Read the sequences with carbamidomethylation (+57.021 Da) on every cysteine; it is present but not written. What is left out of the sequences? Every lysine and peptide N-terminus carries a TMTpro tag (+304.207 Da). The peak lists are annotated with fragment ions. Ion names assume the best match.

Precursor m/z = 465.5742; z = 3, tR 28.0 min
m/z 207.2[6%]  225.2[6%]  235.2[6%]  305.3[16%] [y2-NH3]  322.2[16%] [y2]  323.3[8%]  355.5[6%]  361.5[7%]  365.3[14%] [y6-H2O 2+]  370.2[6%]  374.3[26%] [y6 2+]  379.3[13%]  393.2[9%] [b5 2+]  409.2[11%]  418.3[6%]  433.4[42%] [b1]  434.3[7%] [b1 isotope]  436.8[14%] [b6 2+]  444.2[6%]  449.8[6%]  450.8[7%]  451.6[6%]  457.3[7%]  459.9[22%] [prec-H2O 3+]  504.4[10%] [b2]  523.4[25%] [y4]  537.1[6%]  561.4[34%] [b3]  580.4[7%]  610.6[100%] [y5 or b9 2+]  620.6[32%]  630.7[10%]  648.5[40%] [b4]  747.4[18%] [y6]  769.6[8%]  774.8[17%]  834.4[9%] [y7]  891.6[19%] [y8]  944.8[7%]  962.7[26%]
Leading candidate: QAGSHSNSFR
Est. probability: 0.99
Molecular formula: C52[13C]7H92N18[15N]2O19
Calculated mass: 1393.7023 Da
Bond coverage: 7 of 9
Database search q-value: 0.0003
Protein match: Receptor-type tyrosine-protein phosphatase alpha (Ptpra, P18052)
Protein positions: 173-182

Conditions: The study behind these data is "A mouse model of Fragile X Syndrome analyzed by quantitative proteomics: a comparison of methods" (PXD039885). The sample was obtained from Mus musculus. Sample details: material: cerebellum; tmt mix: wild type and Fmr1 knockout. The proteins had been digested by trypsin. Mass spectrometer: Orbitrap Eclipse. Fragmentation method: HCD. Fragment tolerance: 0.5 m/z.